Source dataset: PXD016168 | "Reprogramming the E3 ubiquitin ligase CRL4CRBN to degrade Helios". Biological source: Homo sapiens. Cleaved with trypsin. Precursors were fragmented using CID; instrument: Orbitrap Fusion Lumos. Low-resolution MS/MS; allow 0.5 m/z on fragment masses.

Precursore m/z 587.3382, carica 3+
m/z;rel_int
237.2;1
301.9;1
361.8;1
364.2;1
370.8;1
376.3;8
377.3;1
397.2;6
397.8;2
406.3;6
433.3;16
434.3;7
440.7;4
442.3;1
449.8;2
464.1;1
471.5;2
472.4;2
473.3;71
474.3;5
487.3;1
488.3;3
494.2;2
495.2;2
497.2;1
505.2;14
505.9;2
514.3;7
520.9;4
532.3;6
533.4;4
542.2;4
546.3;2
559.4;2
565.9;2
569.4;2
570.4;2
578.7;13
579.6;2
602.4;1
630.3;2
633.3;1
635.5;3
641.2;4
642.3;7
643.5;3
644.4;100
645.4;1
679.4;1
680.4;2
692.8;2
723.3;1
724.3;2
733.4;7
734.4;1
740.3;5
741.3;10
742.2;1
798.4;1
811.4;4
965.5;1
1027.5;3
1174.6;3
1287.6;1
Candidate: (+229.16)-TPNPTASEFIPK(+229.16)
Confidence: 99%
PTMs: a TMT 6/10/11-plex tag on the N-terminus and a TMT 6/10/11-plex tag on K12
Mass error: +0.3 ppm
Precursor neutral mass: 1758.993 Da
What each peak is:
  644.4 b10++
  473.3 y2
  505.2 b8-H2O++
  578.7 b9-H2O++
  376.3 y1
  733.4 y4
  397.2 b6-H2O++
  406.3 b6++
  740.3 b5
  474.3 y2 13C
  440.7 b7-H2O++
  542.2 b3
  811.4 b6
  1027.5 b8
  635.5 b10-H2O++
  1174.6 b9
  692.8 b11++
  569.4 y3-NH3
  377.3 y1 13C
  1287.6 b10
  734.4 y4 13C